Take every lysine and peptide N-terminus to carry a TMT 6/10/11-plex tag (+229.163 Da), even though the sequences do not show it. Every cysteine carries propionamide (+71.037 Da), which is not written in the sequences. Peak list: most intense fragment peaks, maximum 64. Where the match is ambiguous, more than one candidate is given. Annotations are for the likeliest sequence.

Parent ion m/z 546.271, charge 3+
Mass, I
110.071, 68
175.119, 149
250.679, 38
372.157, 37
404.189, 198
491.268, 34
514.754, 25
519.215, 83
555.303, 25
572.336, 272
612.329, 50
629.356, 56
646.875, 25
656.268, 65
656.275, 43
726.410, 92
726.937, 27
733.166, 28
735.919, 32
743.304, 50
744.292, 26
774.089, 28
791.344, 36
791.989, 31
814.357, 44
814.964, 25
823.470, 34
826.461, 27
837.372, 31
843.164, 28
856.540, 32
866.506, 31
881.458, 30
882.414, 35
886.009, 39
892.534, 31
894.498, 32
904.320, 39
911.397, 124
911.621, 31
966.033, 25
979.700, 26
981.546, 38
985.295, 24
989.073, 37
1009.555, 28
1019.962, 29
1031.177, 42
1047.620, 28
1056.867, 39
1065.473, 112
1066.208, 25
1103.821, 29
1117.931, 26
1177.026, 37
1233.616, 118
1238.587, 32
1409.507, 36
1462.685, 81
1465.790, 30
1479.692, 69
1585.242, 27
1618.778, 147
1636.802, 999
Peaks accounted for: 110.071 immonium H; 175.119 y1; 372.157 y7++; 404.189 y4; 491.268 b8++; 519.215 y5; 555.303 b3-NH3; 572.336 b3; 612.329 b4-NH3; 629.356 b4; 656.275 y6; 726.410 b5; 743.304 y7; 823.470 b6; 866.506 a7; 894.498 b7; 911.397 y9; 1065.473 y11; 1233.616 b10; 1462.685 b13; 1636.802 prec
Matches:
1) RADGPPASHDGGDR [near certain]
Formula: C63[13C]4H106N23[15N]O24
Calculated mass: 1635.7916 Da
Intensity explained: 64%
Cleavages seen: 9 of 13
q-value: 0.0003
Protein's organism: Mus musculus
Neutral mass: 1635.791 Da
Order not fixed by the main ion series: R1-D3, G11-D13

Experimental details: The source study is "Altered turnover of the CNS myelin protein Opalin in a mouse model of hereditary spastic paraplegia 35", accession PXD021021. This sample is of Mus musculus origin. Conditions of this sample: material: brain myelin; mixed conditions: wild type and FA2H knockout at 6, 13 and 17 months. Proteolytic enzyme: trypsin. Measurements were performed with LTQ Orbitrap Velos as the instrument. Fragment peaks have been charge-reduced to 1+ wherever their charge could be determined.